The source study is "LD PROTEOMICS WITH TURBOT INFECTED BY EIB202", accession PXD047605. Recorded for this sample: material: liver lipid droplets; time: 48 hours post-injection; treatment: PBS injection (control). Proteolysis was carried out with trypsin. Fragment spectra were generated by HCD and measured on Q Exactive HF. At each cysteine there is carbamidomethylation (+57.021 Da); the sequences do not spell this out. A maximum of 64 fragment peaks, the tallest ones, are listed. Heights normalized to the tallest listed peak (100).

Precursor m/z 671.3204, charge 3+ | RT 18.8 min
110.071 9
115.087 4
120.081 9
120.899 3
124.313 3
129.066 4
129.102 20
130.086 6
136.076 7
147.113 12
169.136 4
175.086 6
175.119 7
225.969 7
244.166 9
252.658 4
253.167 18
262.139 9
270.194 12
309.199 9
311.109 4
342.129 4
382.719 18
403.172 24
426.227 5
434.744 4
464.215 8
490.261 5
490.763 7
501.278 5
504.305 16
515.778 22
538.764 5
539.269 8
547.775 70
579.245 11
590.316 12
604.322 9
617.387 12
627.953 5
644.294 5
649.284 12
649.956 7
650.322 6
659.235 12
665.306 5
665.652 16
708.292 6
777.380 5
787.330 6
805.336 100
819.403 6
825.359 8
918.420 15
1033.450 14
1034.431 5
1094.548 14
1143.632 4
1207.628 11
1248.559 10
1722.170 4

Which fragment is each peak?
147.11 y1 +K, 262.14 y2 +D, 464.22 y3 +W(+15.99), 579.25 y4 +D, 708.29 y5 +E, 805.34 y6 +P, 403.17 y6++, 918.42 y7 +I, 1033.45 y8 +D, 1248.56 y10 +SQ, 270.19 b2 +LR, 504.31 b4 +PH, 252.66 b4++, 617.39 b5 +L, 309.20 b5++, 382.72 b6++ +M(+15.99), 426.23 b7++ +S, 490.26 b8++ +Q, 1094.55 b9 +D, 547.78 b9++, 1207.63 b10 +I, 604.32 b10++, 129.10 y1-H2O, 130.09 y1-NH3, 787.33 y6-H2O, 253.17 b2-NH3, 175.12 b3-H2O++, 538.76 b9-H2O++, 539.27 b9-NH3++, 1143.63 b10-CH4SO, 665.65 precursor-NH3+++, 342.13 int. PED, 659.24 int. PEDW(+15.99)D, 110.07 imm(H), 490.76 b8++ iso1

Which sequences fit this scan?
LRPHLM(+15.99)SQDIPEDW(+15.99)DK
Match confidence: probable, 90%

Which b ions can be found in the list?
b2, b4, b5, b6, b7, b8, b9 and b10.